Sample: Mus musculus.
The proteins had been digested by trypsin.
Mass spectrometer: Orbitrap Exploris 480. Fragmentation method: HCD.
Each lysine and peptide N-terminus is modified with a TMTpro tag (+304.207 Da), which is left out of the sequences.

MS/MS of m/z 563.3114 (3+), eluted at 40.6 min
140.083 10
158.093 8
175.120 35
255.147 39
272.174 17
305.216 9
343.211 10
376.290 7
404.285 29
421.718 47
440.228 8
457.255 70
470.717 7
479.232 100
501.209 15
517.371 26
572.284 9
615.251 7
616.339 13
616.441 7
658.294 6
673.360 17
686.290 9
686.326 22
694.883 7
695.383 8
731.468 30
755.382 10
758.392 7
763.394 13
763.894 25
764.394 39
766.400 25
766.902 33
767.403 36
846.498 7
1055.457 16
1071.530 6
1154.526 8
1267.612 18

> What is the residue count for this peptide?
The peptide is 12 residues long.

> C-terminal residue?
Arginine, i.e. R.

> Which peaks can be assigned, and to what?
| m/z | ion |
|---|---|
| 175.12 | y1+ +R |
| 272.17 | y2+ +P |
| 343.21 | y3+ +A |
| 457.26 | y4+ +N |
| 572.28 | y5+ +D |
| 686.33 | y6+ +N |
| 421.72 | y7++ +R |
| 479.23 | y8++ +D |
| 404.29 | b1+ +V |
| 517.37 | b2+ +L |
| 616.44 | b3+ +V |
| 731.47 | b4+ +D |
| 846.50 | b5+ +D |
| 616.34 | b8++ +RND |
| 673.36 | b9++ +N |
| 158.09 | y1-NH3+ |
| 255.15 | y2-NH3+ |
| 440.23 | y4-NH3+ |
| 470.72 | y8-NH3++ |
| 1055.46 | y9-NH3+ |
| 1154.53 | y10-NH3+ |
| 1267.61 | y11-NH3+ |
| 376.29 | a1+ |
| 501.21 | int DDRN |
| 305.22 | cleaved tag |

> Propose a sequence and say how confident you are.
VLVDDRNDNAPR
Posterior probability: 99%

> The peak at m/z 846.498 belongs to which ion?
Peak m/z 846.498 -> b5+: the first 5 residues (VLVDD), charge 1+.